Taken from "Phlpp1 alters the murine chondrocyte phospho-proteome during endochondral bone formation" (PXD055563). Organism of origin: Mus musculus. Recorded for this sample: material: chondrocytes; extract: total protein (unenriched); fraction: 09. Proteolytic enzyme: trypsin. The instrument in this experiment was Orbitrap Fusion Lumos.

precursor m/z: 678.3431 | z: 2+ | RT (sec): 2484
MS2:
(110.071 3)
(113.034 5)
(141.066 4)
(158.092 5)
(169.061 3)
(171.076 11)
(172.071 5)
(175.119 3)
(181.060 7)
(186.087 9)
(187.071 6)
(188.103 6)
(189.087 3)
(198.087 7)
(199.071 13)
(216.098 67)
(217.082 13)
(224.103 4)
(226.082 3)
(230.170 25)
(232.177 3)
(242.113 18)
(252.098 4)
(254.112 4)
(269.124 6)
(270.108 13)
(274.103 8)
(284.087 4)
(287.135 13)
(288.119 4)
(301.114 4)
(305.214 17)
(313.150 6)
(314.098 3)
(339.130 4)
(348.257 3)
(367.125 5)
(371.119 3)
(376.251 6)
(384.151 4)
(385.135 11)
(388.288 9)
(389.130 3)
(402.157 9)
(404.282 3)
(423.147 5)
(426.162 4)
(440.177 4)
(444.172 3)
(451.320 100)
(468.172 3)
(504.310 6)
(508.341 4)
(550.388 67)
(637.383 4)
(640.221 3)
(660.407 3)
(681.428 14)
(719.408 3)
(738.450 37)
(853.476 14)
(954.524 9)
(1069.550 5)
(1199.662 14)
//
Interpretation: TNADTDGMVK[TMTpro] (99%)
PTMs: a TMTpro tag on K10
Elemental formula: C49[13C]7H95N13[15N]2O21S
Calculated mass: 1354.6723 Da
Precursor mass error: -0.5 ppm
Share of listed intensity explained: 68%
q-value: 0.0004
Source protein: Dihydrolipoyl dehydrogenase, mitochondrial (Dld, O08749)
Order taken from the database: T1-N2
Interpreted peaks:
| m/z | ion |
|---|---|
| 158.09 | int(NA-CO) |
| 186.09 | int(NA) |
| 187.07 | int(AD) |
| 188.10 | a2 |
| 189.09 | int(DT-CO) |
| 198.09 | b2-H2O |
| 199.07 | b2-NH3 |
| 216.10 | b2 |
| 217.08 | int(DT) |
| 269.12 | b3-H2O |
| 270.11 | b3-NH3 |
| 274.10 | int(TDG) |
| 287.14 | b3 |
| 288.12 | int(ADT) |
| 301.11 | int(NAD) |
| 305.21 | intact tag |
| 384.15 | b4-H2O |
| 385.14 | b4-NH3 |
| 389.13 | int(DTDG) |
| 451.32 | y1 |
| 550.39 | y2 |
| 681.43 | y3 |
| 738.45 | y4 |
| 853.48 | y5 |
| 954.52 | y6 |
| 1069.55 | y7 |